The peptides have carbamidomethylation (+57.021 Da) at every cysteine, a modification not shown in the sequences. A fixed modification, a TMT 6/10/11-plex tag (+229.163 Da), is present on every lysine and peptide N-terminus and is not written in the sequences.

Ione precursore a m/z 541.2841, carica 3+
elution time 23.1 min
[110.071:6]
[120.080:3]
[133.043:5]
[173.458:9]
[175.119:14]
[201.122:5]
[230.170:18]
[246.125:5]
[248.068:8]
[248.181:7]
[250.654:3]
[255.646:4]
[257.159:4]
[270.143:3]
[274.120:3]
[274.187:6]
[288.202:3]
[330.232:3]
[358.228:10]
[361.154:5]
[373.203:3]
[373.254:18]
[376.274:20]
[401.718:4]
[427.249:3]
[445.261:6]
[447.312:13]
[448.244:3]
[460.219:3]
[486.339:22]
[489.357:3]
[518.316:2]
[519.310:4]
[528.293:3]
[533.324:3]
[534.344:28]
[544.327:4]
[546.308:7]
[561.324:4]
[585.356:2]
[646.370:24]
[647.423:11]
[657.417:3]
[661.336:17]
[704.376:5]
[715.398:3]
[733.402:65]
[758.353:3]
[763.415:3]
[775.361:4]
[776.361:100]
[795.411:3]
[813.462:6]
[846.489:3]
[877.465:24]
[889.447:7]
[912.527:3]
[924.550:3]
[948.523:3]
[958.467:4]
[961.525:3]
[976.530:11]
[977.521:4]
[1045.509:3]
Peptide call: QSTDDISCIVVR - 99%
PTMs: only the fixed ones | Error: -2.4 ppm | Explained intensity: 63% | Backbone bonds with an ion: 11 of 11 | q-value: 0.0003 | Source protein: protein-serine/threonine phosphatase (At2g20630, A0A178VQ14) | Protein positions: 266-277 | Protein's organism: Arabidopsis thaliana | Observed mass: 1620.830 Da | Order not shown by the fragments: none
Peak assignments:
133.043 immonium C(cam)
175.119 y1
201.122 IS internal
230.170 intact tag
246.125 CI-CO internal
248.068 SC internal
257.159 y2-NH3
274.120 CI internal
274.187 y2
330.232 a1
358.228 b1
361.154 ISC internal
373.254 y3
427.249 b2-H2O
445.261 b2
460.219 SCIV internal
486.339 y4
518.316 a3
528.293 b3-H2O
546.308 b3
646.370 y5
661.336 b4
715.398 y6-H2O
733.402 y6
758.353 b5-H2O
776.361 b5
846.489 y7
889.447 b6
958.467 b7-H2O
Probable second peptide in the scan: AM(+15.99)ITTGGVLSAK, 3+, precursor 541.66. Ions: y1 376.274, y2 447.312, b2 448.244, y3 534.344, b3 561.324, b7 877.465, b8 976.530

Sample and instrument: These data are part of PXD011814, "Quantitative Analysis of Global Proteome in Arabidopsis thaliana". The material is from Arabidopsis thaliana. Sample details: material: seedling. enzyme=trypsin. Precursors were fragmented using HCD; instrument: Q Exactive.